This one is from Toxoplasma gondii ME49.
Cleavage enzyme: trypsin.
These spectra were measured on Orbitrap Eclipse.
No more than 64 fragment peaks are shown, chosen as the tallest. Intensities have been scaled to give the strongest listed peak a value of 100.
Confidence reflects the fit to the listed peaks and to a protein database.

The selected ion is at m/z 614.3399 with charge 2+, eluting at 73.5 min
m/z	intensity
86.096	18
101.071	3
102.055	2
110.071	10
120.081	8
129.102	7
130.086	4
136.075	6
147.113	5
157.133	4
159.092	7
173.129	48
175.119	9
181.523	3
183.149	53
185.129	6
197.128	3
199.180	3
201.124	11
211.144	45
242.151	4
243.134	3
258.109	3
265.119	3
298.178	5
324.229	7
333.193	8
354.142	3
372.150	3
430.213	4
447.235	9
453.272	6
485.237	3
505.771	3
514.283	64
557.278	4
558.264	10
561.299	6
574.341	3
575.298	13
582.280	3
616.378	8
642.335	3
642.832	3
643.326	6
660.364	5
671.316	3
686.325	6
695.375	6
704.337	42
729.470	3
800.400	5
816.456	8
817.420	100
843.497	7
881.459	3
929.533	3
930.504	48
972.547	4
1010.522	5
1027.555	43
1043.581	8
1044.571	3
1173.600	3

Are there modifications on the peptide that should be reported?
No, none.

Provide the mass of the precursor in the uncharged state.
1226.665 Da, the result of (m/z minus 1.00728) times 2.

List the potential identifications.
SLPLIEQNWK
How sure: 0.99

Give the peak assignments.
ion	m/z
Imm-L/I	86.10
Imm-Q	101.07
Imm-E	102.06
y1-H2O	129.10
y1-NH3	130.09
y1	147.11
Imm-W	159.09
a2	173.13
int. LP-CO	183.15
b2	201.12
int. LP	211.14
int. IE	243.13
int. EQ	258.11
b3	298.18
int. LPL	324.23
y2	333.19
int. EQN-H2O	354.14
int. EQN	372.15
y3-NH3	430.21
y3	447.24
int. PLIE	453.27
int. IEQN	485.24
y8-NH3^2+	505.77
y8^2+	514.28
y4-NH3	558.26
y4	575.30
y5-H2O	686.33
int. PLIEQN	695.38
y5	704.34
y6-NH3	800.40
y6	817.42
y7	930.50
y8-NH3	1010.52
y8	1027.56

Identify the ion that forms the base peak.
The peak at m/z 817.420 is the ion y6, which here means the last 6 residues (IEQNWK), charge 1+.

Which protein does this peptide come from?
Tetratricopeptide repeat-containing protein (TGME49_255340, A0A125YQ18), residues 1319 to 1328.

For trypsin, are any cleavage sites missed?
Missed cleavages: none.

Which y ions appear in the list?
y1, y2, y3, y4, y5, y6, y7 and y8.